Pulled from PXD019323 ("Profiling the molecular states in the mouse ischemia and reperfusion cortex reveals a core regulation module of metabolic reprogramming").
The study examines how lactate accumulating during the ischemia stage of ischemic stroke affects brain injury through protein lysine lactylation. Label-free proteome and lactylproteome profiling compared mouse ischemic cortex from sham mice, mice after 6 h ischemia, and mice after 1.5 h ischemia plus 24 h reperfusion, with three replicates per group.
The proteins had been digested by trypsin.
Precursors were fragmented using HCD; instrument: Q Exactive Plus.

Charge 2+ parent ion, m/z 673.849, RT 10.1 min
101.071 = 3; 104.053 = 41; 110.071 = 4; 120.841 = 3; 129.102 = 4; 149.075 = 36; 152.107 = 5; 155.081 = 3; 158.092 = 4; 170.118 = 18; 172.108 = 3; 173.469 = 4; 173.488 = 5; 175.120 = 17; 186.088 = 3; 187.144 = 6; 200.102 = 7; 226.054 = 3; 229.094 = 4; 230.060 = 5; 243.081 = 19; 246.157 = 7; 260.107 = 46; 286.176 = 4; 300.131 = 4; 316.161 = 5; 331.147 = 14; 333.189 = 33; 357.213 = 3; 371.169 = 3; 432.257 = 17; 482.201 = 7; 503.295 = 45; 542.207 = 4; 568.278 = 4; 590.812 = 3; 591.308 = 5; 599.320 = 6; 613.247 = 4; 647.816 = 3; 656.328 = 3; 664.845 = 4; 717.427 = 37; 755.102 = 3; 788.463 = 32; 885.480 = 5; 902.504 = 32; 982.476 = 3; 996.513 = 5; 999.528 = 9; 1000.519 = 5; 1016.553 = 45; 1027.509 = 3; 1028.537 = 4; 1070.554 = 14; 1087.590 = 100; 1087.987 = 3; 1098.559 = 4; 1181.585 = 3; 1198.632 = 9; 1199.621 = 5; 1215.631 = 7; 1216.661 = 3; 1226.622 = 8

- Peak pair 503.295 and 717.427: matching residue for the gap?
  The difference is 214.132, which corresponds to lysine (K) with hydroxyisobutyrylation, residue mass 214.132.

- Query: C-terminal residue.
  R, that is, arginine.

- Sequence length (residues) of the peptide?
  Length: 12 residues.

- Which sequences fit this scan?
  1. MQANNAK[hydroxyisobutyryl]AVSAR 0.90

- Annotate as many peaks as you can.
  175.12 (y(1)), 246.16 (y(2)), 333.19 (y(3)), 432.26 (y(4)), 503.30 (y(5)), 717.43 (y(6)), 788.46 (y(7)), 902.50 (y(8)), 1016.55 (y(9)), 1087.59 (y(10)), 260.11 (b(2)), 331.15 (b(3)), 158.09 (y(1)-NH3), 316.16 (y(3)-NH3), 885.48 (y(8)-NH3), 999.53 (y(9)-NH3), 1070.55 (y(10)-NH3), 599.32 (y(11)-H2O++), 243.08 (b(2)-NH3), 542.21 (b(5)-NH3), 613.25 (b(6)-NH3), 664.85 (p-H2O++), 172.11 (int QA-CO), 186.09 (int AN), 200.10 (int QA), 229.09 (int NN), 286.18 (int AK[hydroxyisobutyryl]), 300.13 (int ANN), 357.21 (int AK[hydroxyisobutyryl]A), 371.17 (int ANNA), 101.07 (immonium Q), 104.05 (immonium M)